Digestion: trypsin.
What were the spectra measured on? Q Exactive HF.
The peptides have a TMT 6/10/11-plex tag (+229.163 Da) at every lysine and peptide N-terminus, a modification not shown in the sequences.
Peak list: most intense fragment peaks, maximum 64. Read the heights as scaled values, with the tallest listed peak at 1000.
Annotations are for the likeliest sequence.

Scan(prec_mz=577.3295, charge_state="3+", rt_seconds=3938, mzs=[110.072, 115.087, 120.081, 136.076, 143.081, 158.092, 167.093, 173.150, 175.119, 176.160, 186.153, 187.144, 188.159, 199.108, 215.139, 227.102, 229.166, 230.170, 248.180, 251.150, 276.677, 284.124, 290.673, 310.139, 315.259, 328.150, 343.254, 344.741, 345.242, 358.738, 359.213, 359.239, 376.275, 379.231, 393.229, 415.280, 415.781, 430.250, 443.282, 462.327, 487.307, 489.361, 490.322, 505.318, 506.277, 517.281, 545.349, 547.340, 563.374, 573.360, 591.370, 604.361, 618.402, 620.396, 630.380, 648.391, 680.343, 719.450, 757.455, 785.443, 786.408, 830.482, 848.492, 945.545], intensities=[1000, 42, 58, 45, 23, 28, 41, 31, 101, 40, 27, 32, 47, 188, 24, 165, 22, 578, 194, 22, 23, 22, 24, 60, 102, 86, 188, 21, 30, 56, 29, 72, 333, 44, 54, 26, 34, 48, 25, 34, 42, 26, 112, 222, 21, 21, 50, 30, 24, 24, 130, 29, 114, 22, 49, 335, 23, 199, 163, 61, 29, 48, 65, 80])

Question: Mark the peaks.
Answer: 376.275 [y_1 +K]; 505.318 [y_2 +E]; 618.402 [y_3 +L]; 719.450 [y_4 +T]; 848.492 [y_5 +E]; 945.545 [y_6 +P]; 343.254 [b_1 +L]; 490.322 [b_2 +F]; 591.370 [b_3 +T]; 648.391 [b_4 +G]; 785.443 [b_5 +H]; 393.229 [b_5++]; 506.277 [b_7++ +PE]; 487.307 [y_2-H2O]; 830.482 [y_5-H2O]; 573.360 [b_3-H2O]; 630.380 [b_4-H2O]; 315.259 [a_1]; 462.327 [a_2]; 563.374 [a_3]; 620.396 [a_4]; 757.455 [a_5]; 187.144 [TL-CO internal]; 199.108 [PE-CO internal]; 215.139 [TL internal]; 227.102 [PE internal]; 310.139 [PET-H2O internal]; 328.150 [PET internal]; 110.072 [Imm-H]; 120.081 [Imm-F]; 230.170 [whole tag]

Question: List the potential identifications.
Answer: LFTGHPETLEK (99%)

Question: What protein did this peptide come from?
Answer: Myoglobin (MB, P68082), residues 33 to 43.

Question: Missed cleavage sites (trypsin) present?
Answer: None were missed.

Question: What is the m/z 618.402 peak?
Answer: Ion: y_3. m/z: 618.402. Corresponds to the last 3 residues (LEK), charge 1+.